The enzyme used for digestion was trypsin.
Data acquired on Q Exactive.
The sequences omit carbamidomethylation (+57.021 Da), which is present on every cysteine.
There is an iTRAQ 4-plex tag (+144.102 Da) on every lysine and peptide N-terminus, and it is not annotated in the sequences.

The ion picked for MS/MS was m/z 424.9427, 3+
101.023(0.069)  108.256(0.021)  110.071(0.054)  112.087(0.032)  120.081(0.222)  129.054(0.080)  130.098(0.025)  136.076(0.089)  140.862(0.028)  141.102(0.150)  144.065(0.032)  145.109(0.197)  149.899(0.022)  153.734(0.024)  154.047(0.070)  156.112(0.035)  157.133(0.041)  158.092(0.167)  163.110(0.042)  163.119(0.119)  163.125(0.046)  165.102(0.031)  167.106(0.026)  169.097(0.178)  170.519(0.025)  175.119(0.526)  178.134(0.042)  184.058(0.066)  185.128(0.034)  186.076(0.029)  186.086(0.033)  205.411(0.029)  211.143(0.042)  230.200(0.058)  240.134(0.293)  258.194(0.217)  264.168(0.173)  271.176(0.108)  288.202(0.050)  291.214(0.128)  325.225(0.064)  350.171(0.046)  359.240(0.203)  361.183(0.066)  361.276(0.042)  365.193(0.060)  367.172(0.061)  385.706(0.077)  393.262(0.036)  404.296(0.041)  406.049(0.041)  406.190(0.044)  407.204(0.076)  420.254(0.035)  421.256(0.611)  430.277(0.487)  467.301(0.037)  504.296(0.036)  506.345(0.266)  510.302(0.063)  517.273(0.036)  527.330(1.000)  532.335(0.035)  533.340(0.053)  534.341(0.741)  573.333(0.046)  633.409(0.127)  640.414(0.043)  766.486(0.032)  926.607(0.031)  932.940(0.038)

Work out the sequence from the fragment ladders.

The precursor's neutral mass is 1271.806 Da, given m/z 424.9427 and charge 3+.

In the y series, reading runs from the C-terminus and begins at water plus a proton (19.018):
y1 175.119: +156.101 = R
y2 288.202: +113.083 = L/I
y3 359.240: +71.038 = A
y4 430.277: +71.037 = A
y5 527.330: +97.053 = P
y6 640.414: +113.084 = L/I
End of the y ladder to MH+: 632.40 = a stretch that the mass alone does not identify

Take a proton (1.007) as the start and read the b series from the N-terminus:
b1 258.194: +257.187 = L/I with the terminal +144.10
b2 421.256: +163.062 = Y
b3 534.341: +113.085 = L/I
b4 633.409: +99.068 = V

Match: IYLVLPAALR, calculated mass 1271.809 Da. The masses do not tell L from I, so that choice is not read from the ladders.

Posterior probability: 0.99
Ion assignments:
* 112.087 = Imm-R-NH3
* 136.076 = Imm-Y
* 141.102 = int PA-CO
* 145.109 = tag ion
* 157.133 = int AL-CO
* 158.092 = y1-NH3
* 169.097 = int PA
* 175.119 = y1
* 185.128 = int AL
* 211.143 = int LP
* 230.200 = a1
* 240.134 = int PAA
* 258.194 = b1
* 264.168 = y5++
* 271.176 = y2-NH3
* 288.202 = y2
* 359.240 = y3
* 393.262 = a2
* 421.256 = b2
* 430.277 = y4
* 506.345 = a3
* 510.302 = y5-NH3
* 527.330 = y5
* 534.341 = b3
* 633.409 = b4
* 640.414 = y6